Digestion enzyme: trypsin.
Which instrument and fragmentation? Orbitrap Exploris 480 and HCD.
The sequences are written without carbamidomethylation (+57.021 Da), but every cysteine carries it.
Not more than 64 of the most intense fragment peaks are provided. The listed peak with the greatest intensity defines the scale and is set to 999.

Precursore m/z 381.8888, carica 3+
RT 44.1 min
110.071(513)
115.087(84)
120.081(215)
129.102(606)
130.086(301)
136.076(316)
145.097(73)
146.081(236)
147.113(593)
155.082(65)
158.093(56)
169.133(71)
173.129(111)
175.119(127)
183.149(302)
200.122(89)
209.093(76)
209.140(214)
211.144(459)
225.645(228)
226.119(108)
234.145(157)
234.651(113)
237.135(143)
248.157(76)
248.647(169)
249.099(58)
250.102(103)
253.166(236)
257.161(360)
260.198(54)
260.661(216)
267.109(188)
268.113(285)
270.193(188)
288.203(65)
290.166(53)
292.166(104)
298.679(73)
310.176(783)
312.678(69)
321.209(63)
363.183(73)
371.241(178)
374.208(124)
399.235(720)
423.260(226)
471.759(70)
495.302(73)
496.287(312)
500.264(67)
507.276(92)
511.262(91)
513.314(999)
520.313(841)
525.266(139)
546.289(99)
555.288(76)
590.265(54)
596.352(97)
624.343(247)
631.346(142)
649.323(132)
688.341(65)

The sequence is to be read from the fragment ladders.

The precursor sits at m/z 381.8888 with charge 3+, so the neutral mass is 1142.645 Da.

From the C-terminus, the y series, with water plus one proton (19.018) as its origin:
y1 147.113: +128.095 = K
y2 310.176: +163.063 = Y
y3 423.260: +113.084 = L/I
y4 520.313: +97.053 = P
Step from the final y ion to the whole peptide (MH+): 623.34 = residues not identified by this step

b series, N-terminal end first, starting from the mass of a proton (1.007):
b2 270.193: +269.186 = maybe L/I + R; order not shown
b3 399.235: +129.042 = E
b4 496.287: +97.052 = P
b5 624.343: +128.056 = Q

These singly charged ions give only part of the sequence: (269.186 Da)EPQPLYK. Each L may be isoleucine.

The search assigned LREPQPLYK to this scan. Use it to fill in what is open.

LR accounts for the 269.186 gap (calc. 269.185).
Total: 1142.645 Da calculated, 1142.645 Da from the precursor.

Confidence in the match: confident
Ion assignments: 129.102 = y1-H2O | 130.086 = y1-NH3 | 136.076 = Y immonium | 147.113 = y1 | 183.149 = int PL-CO | 200.122 = b3^2+ | 211.144 = int PL | 226.119 = int PQ | 248.647 = b4^2+ | 253.166 = b2-NH3 | 260.661 = y4^2+ | 270.193 = b2 | 292.166 = y2-H2O | 310.176 = y2 | 312.678 = b5^2+ | 371.241 = a3 | 374.208 = int PLY | 399.235 = b3 | 423.260 = y3 | 496.287 = b4 | 507.276 = y8-NH3^2+ | 511.262 = int REPQ | 520.313 = y4 | 596.352 = a5 | 624.343 = b5 | 631.346 = y5-NH3